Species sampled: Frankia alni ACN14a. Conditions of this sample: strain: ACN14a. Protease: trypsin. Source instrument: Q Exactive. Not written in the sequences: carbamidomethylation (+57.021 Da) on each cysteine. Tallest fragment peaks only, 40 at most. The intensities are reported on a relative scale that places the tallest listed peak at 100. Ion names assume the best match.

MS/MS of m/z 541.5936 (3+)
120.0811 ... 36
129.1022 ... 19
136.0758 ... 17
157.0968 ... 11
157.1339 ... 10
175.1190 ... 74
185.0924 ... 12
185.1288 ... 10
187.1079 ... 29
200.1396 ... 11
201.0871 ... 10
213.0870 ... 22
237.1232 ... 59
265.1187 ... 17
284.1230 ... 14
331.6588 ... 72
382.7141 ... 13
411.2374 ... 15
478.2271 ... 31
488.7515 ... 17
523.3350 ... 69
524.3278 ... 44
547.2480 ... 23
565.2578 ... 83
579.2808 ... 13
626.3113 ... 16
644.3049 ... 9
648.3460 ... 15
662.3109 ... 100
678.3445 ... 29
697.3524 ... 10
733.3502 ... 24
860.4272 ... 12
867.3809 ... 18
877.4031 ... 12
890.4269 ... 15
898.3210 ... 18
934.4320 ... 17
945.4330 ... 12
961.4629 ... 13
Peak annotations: 175.1190: y1 | 478.2271: y4 | 565.2578: y5 | 662.3109: y6 | 331.6588: y6++ | 733.3502: y7 | 945.4330: y9 | 265.1187: b2 | 579.2808: b5 | 678.3445: b6 | 890.4269: b8 | 961.4629: b9 | 547.2480: y5-H2O | 237.1232: a2 | 157.0968: int(PS-CO) | 185.0924: int(PS) | 200.1396: int(AK) | 213.0870: int(PD) | 284.1230: int(PDA) | 136.0758: Imm-Y
Rank 1: TYAKDVPDAPSTSDR
How sure: 99%
Other candidates: none
Modified residues: none
Molecular formula: C68H107N19O27
Precursor mass error: +0.4 ppm
Share of listed intensity explained: 62%
Bonds covered: 8 of 14
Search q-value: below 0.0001
Protein: Uncharacterized protein (FRAAL5839, Q0RDJ8)
Location: 2-16
Protein's organism: Frankia alni
Precursor neutral mass: 1621.759 Da